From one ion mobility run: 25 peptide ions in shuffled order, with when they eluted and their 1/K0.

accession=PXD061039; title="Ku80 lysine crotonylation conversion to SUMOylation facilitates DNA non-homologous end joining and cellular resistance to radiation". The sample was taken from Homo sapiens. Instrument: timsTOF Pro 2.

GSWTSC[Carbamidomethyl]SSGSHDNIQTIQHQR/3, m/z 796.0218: 10.1 min, 1/K0 0.980
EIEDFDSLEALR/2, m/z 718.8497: 54.6 min, 1/K0 1.013
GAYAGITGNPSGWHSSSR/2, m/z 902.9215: 17.7 min, 1/K0 1.134
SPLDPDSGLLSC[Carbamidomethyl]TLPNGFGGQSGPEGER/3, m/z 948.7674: 66.8 min, 1/K0 0.991
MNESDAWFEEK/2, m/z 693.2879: 30.9 min, 1/K0 0.972
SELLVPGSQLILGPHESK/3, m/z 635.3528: 55.5 min, 1/K0 0.946
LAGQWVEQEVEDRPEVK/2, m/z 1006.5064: 36.5 min, 1/K0 1.198
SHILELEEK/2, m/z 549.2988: 13.6 min, 1/K0 0.903
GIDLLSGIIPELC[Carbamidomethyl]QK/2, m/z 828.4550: 81.2 min, 1/K0 1.086
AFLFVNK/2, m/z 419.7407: 33.8 min, 1/K0 0.779
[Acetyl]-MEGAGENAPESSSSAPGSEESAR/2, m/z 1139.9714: 21.1 min, 1/K0 1.223
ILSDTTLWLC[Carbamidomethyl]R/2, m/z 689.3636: 54.4 min, 1/K0 0.985
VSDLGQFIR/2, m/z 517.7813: 35.3 min, 1/K0 0.855
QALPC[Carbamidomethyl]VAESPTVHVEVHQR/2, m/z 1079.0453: 26.6 min, 1/K0 1.207
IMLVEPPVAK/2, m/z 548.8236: 38.0 min, 1/K0 0.931
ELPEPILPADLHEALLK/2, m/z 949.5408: 67.9 min, 1/K0 1.218
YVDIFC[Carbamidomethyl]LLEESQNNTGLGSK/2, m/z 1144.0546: 81.3 min, 1/K0 1.244
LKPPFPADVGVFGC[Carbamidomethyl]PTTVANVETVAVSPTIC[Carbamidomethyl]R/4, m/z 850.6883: 76.0 min, 1/K0 1.062
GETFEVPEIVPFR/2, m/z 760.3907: 70.9 min, 1/K0 1.019
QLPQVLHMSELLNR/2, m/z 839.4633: 54.5 min, 1/K0 1.163
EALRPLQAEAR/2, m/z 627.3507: 10.2 min, 1/K0 0.934
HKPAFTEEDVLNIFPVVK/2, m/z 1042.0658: 63.1 min, 1/K0 1.244
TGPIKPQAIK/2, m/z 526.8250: 6.7 min, 1/K0 0.907
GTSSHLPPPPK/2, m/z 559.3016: 5.9 min, 1/K0 0.874
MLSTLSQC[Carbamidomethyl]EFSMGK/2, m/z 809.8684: 41.9 min, 1/K0 1.069